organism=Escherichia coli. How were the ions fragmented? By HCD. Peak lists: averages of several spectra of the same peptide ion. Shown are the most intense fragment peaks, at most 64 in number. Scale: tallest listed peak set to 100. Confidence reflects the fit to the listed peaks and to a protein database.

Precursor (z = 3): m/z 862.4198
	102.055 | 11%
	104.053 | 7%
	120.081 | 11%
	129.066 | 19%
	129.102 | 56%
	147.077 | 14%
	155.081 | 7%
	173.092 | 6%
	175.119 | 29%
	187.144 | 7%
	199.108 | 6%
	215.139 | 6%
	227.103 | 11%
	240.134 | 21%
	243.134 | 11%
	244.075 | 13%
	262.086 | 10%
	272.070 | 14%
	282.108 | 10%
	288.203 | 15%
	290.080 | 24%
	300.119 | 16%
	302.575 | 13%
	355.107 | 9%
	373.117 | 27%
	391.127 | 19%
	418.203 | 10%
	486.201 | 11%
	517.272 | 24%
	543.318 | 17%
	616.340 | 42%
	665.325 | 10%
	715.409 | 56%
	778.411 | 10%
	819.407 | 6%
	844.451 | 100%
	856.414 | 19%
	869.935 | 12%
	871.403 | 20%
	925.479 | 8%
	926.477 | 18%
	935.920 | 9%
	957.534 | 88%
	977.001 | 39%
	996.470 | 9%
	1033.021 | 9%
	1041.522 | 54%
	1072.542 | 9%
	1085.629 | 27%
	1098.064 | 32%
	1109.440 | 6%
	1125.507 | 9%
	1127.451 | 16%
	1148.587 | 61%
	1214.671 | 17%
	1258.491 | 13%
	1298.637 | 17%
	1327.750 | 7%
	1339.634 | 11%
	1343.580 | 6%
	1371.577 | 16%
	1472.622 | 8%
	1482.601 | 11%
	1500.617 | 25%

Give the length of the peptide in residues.
Its length is 21 residues.

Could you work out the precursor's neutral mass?
Using (m/z − 1.00728) × 3, the mass is 2584.238 Da.

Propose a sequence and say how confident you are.
EC(cam)TLETLEEMLEKLEVVVNER with a sodium ion in place of a proton (+21.982 Da) (unlocalised) (99%)

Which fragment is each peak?
102.06 a1, 104.05 imm(M), 175.12 y1, 187.14 int. TL-CO, 215.14 int. TL, 243.13 int. LE, 262.09 a2, 272.07 b2-H2O, 290.08 b2, 373.12 b3-H2O, 391.13 b3, 418.20 y3, 486.20 b4-H2O, 517.27 y4, 543.32 y9^2, 616.34 y5, 715.41 y6, 819.41 y20^3, 844.45 y7, 856.41 p-H2O^3, 869.94 y14^2, 871.40 b14^2, 926.48 y15^2, 935.92 b15^2, 957.53 y8, 977.00 y16^2, 1041.52 y17^2, 1085.63 y9, 1098.06 y18^2, 1109.44 b9-H2O, 1127.45 b9, 1148.59 y19^2, 1214.67 y10, 1258.49 b10, 1327.75 y11, 1343.58 a11, 1371.58 b11, 1472.62 a12, 1482.60 b12-H2O, 1500.62 b12